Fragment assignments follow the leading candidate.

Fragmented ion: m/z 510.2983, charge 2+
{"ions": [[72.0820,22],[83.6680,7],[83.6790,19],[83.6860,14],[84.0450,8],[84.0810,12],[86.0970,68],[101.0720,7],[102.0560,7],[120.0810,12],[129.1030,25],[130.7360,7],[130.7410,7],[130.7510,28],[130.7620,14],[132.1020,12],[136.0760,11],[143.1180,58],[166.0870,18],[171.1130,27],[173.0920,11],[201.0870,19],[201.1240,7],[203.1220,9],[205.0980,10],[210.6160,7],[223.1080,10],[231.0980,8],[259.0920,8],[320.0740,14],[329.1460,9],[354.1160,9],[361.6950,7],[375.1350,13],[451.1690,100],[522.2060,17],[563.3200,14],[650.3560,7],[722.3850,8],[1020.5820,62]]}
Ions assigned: 166.0870 (y1 +F), 223.1080 (y2 +G), 563.3200 (y5 +IQV), 205.0980 (y2-H2O), 72.0820 (imm. V), 84.0450 (imm. E-H2O), 84.0810 (imm. K-NH3), 86.0970 (imm. L/I), 101.0720 (imm. Q), 102.0560 (imm. E), 120.0810 (imm. F)
Proposed peptide: KEKAIQVGF
Assignment confidence: probable
Modified residues: none; Elemental formula: C47H78N12O13; Error: +0.9 ppm; Intensity explained: 26%; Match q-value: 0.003; Protein: Amyloid protein-binding protein 2 (APPBP2, Q92624); Residues: 116-124; Neutral mass: 1018.582 Da

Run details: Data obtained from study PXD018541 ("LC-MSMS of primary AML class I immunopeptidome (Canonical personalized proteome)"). Material from Homo sapiens was analysed. Sample conditions: material: xenograft tumor from NSG mouse; clinical group: acute myeloid leukemia; extract: MHC class I peptides. The experiment did not involve protease digestion of the sample. MS used: Q Exactive HF.